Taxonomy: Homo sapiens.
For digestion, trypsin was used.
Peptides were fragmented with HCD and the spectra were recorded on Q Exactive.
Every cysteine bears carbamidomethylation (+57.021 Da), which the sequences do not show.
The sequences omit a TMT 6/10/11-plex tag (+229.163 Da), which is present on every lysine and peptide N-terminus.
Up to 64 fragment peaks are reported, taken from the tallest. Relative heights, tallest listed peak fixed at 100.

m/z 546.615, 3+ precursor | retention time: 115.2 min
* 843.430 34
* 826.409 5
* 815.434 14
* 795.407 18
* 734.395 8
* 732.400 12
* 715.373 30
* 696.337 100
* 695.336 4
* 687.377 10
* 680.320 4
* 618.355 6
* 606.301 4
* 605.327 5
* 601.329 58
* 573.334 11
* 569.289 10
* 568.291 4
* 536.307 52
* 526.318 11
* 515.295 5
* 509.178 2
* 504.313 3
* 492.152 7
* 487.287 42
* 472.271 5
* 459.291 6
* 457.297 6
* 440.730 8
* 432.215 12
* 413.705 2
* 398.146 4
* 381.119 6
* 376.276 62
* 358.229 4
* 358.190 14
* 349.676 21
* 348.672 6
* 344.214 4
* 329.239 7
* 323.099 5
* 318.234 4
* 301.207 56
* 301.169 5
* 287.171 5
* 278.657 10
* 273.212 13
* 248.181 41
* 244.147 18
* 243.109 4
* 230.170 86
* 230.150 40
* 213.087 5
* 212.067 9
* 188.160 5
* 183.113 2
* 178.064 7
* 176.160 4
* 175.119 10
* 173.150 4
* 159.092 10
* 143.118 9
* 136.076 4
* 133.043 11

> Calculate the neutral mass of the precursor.
1636.823 Da, the result of (m/z minus 1.00728) times 3.

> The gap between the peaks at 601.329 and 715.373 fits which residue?
Between the peaks lies a gap of 114.044, matching asparagine (N), for which the residue mass is 114.043.

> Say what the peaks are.
376.276 [y1 +K], 536.307 [y2 +C], 696.337 [y3 +C], 348.672 [y3(2+)], 795.407 [y4 +V], 301.207 [b1 +A], 487.287 [b2 +W], 601.329 [b3 +N], 715.373 [b4 +N], 843.430 [b5 +Q], 826.409 [b5-NH3], 273.212 [a1], 459.291 [a2], 573.334 [a3], 687.377 [a4], 815.434 [a5], 243.109 [internal NQ], 133.043 [imm C(cam)], 159.092 [imm W], 230.170 [intact tag]

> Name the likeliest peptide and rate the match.
* AWNNQVCCK [confident]

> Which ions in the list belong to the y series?
y1, y2, y3 and y4.

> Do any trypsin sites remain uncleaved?
None were missed.

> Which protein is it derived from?
Host cell factor 1 (HCFC1, P51610), residues 346 to 354.

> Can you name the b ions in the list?
b1, b2, b3, b4 and b5.